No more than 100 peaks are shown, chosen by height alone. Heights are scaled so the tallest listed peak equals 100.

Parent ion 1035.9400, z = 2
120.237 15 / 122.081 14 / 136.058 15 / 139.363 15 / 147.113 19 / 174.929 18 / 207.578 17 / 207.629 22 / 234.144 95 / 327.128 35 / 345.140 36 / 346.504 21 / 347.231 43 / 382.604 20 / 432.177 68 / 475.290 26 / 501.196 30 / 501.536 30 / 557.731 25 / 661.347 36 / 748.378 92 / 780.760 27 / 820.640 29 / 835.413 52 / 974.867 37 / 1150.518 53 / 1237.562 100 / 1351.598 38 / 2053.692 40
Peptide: (+42.01)-STNSSSNNSSNNSSGEQLSK
Conf.: high
PTMs: acetylation on the N-terminus
Molecular formula: C77H127N27O40
Calculated mass: 2069.8734 Da
Precursor error: -3.8 ppm
Explained intensity: 68%
Protein match: RNA-binding motif, single-stranded-interacting protein 3 (RBMS3, Q6XE24)
Residues: 41-60
Protein's organism: Homo sapiens
Residues whose order the peaks leave open: S1-N3, S5-N7, S10-N12, G15-E16
Peaks accounted for:
ion	m/z
y1	147.113
y2	234.144
b3-H2O	327.128
b3	345.140
y3	347.231
b4	432.177
y4	475.290
b5-H2O	501.196
y6	661.347
y7	748.378
y8	835.413
y11	1150.518
y12	1237.562
y13	1351.598

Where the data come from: Taxon: Homo sapiens. Fragmentation used: HCD.